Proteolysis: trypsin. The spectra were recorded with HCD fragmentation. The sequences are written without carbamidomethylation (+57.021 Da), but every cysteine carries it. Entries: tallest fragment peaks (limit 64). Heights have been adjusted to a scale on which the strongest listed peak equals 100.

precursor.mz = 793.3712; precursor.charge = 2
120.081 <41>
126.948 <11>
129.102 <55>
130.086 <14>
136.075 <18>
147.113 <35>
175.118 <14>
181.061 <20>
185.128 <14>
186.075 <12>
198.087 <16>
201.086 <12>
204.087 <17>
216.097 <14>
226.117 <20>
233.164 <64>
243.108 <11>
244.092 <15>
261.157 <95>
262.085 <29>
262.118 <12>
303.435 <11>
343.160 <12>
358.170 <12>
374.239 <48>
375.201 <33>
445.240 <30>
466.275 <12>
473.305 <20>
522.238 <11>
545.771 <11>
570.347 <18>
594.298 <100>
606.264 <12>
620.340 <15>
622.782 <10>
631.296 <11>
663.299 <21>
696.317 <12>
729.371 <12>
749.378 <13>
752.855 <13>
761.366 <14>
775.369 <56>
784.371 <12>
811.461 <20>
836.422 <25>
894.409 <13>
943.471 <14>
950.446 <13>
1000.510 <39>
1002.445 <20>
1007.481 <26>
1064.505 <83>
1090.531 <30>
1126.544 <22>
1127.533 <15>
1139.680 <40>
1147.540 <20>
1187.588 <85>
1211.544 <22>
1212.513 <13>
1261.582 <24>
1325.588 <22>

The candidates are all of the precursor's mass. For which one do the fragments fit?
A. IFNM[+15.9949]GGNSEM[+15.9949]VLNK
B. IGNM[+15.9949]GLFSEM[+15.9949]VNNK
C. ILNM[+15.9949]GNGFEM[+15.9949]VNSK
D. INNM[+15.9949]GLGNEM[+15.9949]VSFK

A, peptide IFNM[+15.9949]GGNSEM[+15.9949]VLNK. Counting the matched b and y ions gives 17 for A, 6 for B, 2 for C and 2 for D.

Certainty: firm
Peak labels:
ion	m/z
immonium F	120.081
y1-H2O+	129.102
y1-NH3+	130.086
y1+	147.113
a2+	233.164
b2+	261.157
internal NM[+15.9949]	262.085
internal FN	262.118
b3-NH3+	358.170
y3+	374.239
b3+	375.201
y4+	473.305
b4+	522.238
y11++	606.264
y5+	620.340
y12-CH4SO++	631.296
y12++	663.299
y6+	749.378
parent-CH4SO++	761.366
parent-H2O++	784.371
y7+	836.422
y8+	950.446
y10-CH4SO+	1000.510
y9+	1007.481
y10+	1064.505
y11-CH4SO+	1147.540
y11+	1211.544
b11+	1212.513
y12-CH4SO+	1261.582
b12+	1325.588